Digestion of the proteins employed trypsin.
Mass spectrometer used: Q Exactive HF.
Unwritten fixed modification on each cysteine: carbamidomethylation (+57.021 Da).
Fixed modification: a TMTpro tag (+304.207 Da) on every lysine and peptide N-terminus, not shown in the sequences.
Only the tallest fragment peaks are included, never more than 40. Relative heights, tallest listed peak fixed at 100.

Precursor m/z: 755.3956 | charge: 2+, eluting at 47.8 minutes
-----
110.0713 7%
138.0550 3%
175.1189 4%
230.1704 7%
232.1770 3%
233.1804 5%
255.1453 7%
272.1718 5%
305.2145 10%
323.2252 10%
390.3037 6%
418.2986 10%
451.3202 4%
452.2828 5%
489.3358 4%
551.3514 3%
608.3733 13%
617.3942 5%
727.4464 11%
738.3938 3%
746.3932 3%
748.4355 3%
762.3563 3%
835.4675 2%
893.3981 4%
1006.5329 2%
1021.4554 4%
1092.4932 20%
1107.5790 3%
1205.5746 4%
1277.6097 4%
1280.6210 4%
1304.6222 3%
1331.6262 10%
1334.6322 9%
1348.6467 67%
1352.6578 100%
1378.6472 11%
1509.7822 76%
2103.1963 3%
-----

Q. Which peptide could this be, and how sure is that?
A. IAQMSGNTMPR - 0.99

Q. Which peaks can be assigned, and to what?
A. 175.1189 y1 | 272.1718 y2 | 762.3563 y7 | 893.3981 y8 | 1021.4554 y9 | 1092.4932 y10 | 418.2986 b1 | 489.3358 b2 | 617.3942 b3 | 748.4355 b4 | 835.4675 b5 | 1006.5329 b7 | 1107.5790 b8 | 255.1453 y2-NH3 | 390.3037 a1 | 746.3932 prec-H2O²⁺ | 1509.7822 prec | 305.2145 whole tag